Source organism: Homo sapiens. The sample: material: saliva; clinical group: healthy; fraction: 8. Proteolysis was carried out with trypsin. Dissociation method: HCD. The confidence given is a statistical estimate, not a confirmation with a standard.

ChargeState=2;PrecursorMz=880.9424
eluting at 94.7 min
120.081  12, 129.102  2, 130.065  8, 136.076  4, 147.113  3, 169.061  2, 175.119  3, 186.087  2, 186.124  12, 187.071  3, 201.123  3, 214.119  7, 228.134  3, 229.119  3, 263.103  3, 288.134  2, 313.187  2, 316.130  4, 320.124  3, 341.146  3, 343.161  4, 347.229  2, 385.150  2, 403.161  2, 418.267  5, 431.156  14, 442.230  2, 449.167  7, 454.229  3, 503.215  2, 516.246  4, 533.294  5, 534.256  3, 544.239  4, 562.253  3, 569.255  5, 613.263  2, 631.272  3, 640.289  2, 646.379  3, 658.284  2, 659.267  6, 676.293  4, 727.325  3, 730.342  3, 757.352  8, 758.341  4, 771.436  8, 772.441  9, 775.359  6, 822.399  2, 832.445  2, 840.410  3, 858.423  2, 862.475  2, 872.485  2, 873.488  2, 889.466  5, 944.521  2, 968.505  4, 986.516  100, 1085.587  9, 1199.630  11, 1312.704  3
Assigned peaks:
mz,ion
147.113,y1 +K
347.229,y3 +SL
418.267,y4 +A
533.294,y5 +D
646.379,y6 +I
832.445,y8 +GE
889.466,y9 +G
986.516,y10 +P
1085.587,y11 +V
1199.630,y12 +N
1312.704,y13 +L
187.071,b2 +Q[+0.9840]G
449.167,b4 +FD
562.253,b5 +L
676.293,b6 +N
775.359,b7 +V
129.102,y1-H2O
968.505,y10-H2O
169.061,b2-H2O
316.130,b3-H2O
431.156,b4-H2O
544.239,b5-H2O
658.284,b6-H2O
659.267,b6-NH3
757.352,b7-H2O
758.341,b7-NH3
534.256,a5
186.124,int. NV-CO
201.123,int. SL
214.119,int. NV
228.134,int. LN
229.119,int. DL
263.103,int. FD
320.124,int. GFD
341.146,int. PGGE
343.161,int. DLN
442.230,int. DLNV
454.229,int. PGGEI
569.255,int. PGGEID
120.081,imm(F)
First choice: Q[+0.9840]GFDLNVPGGEIDASLK (0.99)
Monoisotopic mass: 1759.8628 Da
Intensity explained: 79%
Bonds covered: 12 of 16
Protein match: Neuroblast differentiation-associated protein AHNAK (AHNAK, Q09666)
Location: 5040-5056
Precursor neutral mass: 1759.870 Da